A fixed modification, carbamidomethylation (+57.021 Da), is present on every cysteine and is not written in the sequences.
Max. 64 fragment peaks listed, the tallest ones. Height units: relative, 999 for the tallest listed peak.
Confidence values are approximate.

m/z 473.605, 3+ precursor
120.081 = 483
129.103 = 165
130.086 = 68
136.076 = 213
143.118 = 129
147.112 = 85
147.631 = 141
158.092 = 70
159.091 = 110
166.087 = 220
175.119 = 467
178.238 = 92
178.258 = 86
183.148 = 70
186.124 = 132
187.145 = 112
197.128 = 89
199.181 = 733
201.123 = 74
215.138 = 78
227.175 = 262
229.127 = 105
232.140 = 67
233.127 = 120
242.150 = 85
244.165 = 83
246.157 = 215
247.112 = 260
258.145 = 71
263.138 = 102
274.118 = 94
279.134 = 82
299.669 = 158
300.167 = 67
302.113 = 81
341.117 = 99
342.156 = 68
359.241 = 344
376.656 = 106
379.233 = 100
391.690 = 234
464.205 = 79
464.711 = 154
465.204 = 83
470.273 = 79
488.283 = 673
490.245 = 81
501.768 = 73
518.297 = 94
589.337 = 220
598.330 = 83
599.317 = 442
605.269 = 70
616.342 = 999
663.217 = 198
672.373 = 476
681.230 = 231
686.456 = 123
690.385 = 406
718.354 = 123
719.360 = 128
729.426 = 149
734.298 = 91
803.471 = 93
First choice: KELFATLQELAR, 0.99
Calculated mass: 1417.7929 Da; Matched intensity: 52%; Bonds covered: 9 of 11; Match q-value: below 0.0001; Measured neutral mass: 1417.793 Da
Interpreted peaks: y1 at 175.119; y2 at 246.157; y3 at 359.241; y4 at 488.283; y5 at 616.342; y6 at 729.426; b2 at 258.145; b4 at 518.297; b5 at 589.337; b6 at 690.385; b7 at 803.471; y1-NH3 at 158.092; y2-NH3 at 229.127; y4-H2O at 470.273; y5-H2O at 598.330; y5-NH3 at 599.317; y5-H2O++ at 299.669; b6-H2O at 672.373; int TL-CO at 187.145; int TL-H2O at 197.128; int TL at 215.138; int LQ at 242.150; immonium F at 120.081

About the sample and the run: The sample analysed here came from Moorella thermoacetica ATCC 39073. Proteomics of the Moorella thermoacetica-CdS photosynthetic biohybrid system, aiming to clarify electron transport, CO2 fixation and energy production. Conditions of this sample: strain: ATCC 39073. The proteins had been digested by trypsin. The instrument in this experiment was Orbitrap Fusion Lumos; ions were fragmented by HCD.